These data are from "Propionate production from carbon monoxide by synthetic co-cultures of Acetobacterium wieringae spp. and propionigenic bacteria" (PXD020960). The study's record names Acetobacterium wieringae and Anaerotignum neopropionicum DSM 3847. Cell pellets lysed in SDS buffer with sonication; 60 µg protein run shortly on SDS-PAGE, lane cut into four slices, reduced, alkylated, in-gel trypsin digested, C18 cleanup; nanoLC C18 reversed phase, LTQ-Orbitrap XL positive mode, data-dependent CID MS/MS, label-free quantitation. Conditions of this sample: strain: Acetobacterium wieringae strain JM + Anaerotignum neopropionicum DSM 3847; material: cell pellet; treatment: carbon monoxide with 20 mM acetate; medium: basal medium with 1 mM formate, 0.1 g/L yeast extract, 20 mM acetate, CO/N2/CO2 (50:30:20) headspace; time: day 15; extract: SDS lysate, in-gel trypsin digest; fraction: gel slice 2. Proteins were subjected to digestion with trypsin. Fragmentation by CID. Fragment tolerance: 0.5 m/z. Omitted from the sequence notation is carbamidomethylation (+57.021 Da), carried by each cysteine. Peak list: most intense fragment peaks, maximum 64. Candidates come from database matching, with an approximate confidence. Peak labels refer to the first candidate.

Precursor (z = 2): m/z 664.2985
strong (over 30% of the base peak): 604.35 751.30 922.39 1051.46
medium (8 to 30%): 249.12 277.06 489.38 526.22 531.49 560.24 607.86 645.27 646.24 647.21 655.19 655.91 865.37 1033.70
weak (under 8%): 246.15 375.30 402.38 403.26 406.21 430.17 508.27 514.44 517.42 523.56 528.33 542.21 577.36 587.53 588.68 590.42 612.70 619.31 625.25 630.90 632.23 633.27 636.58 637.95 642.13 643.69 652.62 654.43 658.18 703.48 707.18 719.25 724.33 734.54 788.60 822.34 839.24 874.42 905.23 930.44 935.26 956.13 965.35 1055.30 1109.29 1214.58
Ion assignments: {"y2 +AR": 246.15, "y3 +E": 375.30, "y4 +N": 489.38, "y5 +D": 604.35, "y6 +F": 751.30, "y7 +N": 865.37, "y8 +G": 922.39, "y9 +E": 1051.46, "y9++": 526.22, "y10 +Y": 1214.58, "y10++": 607.86, "b2 +LY": 277.06, "b3 +E": 406.21, "b5 +GN": 577.36, "b6 +F": 724.33, "b7 +D": 839.24, "b5-NH3": 560.24, "b7-NH3": 822.34, "a2": 249.12, "precursor-H2O++": 655.19}
Peptide call: LYEGNFDNEAR 0.99
Mods: none
Molecular formula: C57H82N16O21
Precursor error: -1.2 ppm
Matched intensity: 67%
Cleavages seen: 9 of 10
Observed mass: 1326.582 Da